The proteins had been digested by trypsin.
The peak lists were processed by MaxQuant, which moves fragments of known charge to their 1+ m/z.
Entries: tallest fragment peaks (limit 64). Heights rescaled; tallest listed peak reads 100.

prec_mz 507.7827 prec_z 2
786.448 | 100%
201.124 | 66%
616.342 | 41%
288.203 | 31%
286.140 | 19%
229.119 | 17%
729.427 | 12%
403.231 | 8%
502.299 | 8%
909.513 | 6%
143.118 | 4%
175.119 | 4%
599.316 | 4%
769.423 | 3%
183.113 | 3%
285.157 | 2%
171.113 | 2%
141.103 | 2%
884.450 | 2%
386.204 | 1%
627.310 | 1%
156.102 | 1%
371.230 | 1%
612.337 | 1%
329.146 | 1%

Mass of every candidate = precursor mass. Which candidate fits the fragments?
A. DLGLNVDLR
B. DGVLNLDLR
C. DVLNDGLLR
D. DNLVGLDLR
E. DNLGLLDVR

A
The matched b and y ions number 10 for A, 4 for B, 2 for C, 4 for D and 2 for E.

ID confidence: 99%
Assignments:
m/z 143.118: internal LG-CO
m/z 171.113: internal LG
m/z 175.119: y1
m/z 201.124: a2
m/z 229.119: b2
m/z 285.157: internal GLN
m/z 286.140: b3
m/z 288.203: y2
m/z 329.146: internal NVD
m/z 386.204: y3-NH3
m/z 403.231: y3
m/z 502.299: y4
m/z 599.316: y5-NH3
m/z 612.337: b6
m/z 616.342: y5
m/z 729.427: y6
m/z 769.423: y7-NH3
m/z 786.448: y7